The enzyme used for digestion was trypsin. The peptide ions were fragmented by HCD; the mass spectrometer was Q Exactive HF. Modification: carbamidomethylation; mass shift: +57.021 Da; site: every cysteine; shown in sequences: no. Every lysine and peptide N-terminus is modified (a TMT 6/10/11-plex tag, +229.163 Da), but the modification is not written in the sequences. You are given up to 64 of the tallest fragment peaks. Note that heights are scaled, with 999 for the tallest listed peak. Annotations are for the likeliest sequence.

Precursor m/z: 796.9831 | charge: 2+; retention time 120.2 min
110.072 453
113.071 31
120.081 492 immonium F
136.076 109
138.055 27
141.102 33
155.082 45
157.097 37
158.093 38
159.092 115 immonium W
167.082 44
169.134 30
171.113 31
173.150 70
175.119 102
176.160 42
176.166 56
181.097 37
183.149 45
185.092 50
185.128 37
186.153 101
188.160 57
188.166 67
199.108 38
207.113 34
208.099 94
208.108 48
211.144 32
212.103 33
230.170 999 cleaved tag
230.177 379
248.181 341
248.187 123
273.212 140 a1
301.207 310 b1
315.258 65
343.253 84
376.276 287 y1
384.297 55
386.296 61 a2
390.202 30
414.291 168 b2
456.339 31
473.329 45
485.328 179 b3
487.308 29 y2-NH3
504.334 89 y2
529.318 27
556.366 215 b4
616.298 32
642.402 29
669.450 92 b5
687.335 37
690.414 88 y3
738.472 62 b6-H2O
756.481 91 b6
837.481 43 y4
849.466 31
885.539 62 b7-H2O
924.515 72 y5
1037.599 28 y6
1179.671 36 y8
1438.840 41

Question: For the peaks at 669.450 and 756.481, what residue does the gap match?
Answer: The difference is 87.031, which corresponds to serine (S), residue mass 87.032.

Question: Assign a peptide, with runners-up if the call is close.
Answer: AIAALSFWQK - 0.99

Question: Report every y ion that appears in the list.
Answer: y1, y2, y3, y4, y5, y6 and y8.